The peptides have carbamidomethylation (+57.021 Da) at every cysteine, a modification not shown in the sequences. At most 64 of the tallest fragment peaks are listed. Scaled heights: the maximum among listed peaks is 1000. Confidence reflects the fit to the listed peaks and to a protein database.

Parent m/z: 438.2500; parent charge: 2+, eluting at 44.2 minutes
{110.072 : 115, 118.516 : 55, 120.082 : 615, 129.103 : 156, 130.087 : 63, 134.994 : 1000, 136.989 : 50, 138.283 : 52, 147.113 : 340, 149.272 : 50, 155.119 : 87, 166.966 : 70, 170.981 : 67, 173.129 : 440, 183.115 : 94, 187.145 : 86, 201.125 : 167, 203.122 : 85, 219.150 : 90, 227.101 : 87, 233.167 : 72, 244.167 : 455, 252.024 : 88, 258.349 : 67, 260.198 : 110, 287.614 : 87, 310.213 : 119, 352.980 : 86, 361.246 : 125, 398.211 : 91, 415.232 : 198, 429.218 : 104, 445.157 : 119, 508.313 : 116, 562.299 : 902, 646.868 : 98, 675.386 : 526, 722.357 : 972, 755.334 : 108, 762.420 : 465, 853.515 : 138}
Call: LSIFGNPK, probability 0.90
Modified residues: none | Elemental formula: C41H66N10O11 | Precursor mass error: -6.6 ppm | Explained intensity: 50% | Protein: Melanoma-associated antigen E1 (MAGEE1, Q9HCI5) | Species: Homo sapiens | Order not fixed by the main ion series: G5-N6
Explained peaks:
{110.072 : 115 ?, 118.516 : 55 ?, 120.082 : 615 imm. F, 129.103 : 156 y1-H2O, 130.087 : 63 y1-NH3, 134.994 : 1000 ?, 136.989 : 50 ?, 138.283 : 52 ?, 147.113 : 340 y1, 149.272 : 50 ?, 155.119 : 87 ?, 166.966 : 70 ?, 170.981 : 67 ?, 173.129 : 440 a2, 183.115 : 94 b2-H2O, 187.145 : 86 ?, 201.125 : 167 b2, 203.122 : 85 ?, 219.150 : 90 ?, 227.101 : 87 ?, 233.167 : 72 ?, 244.167 : 455 y2, 252.024 : 88 ?, 258.349 : 67 ?, 260.198 : 110 ?, 287.614 : 87 ?, 310.213 : 119 ?, 352.980 : 86 ?, 361.246 : 125 ?, 398.211 : 91 ?, 415.232 : 198 y4, 429.218 : 104 ?, 445.157 : 119 ?, 508.313 : 116 ?, 562.299 : 902 y5, 646.868 : 98 ?, 675.386 : 526 y6, 722.357 : 972 ?, 755.334 : 108 ?, 762.420 : 465 y7, 853.515 : 138 ?}

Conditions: Biological source: Homo sapiens. Proteolysis: trypsin. Fragmented by HCD.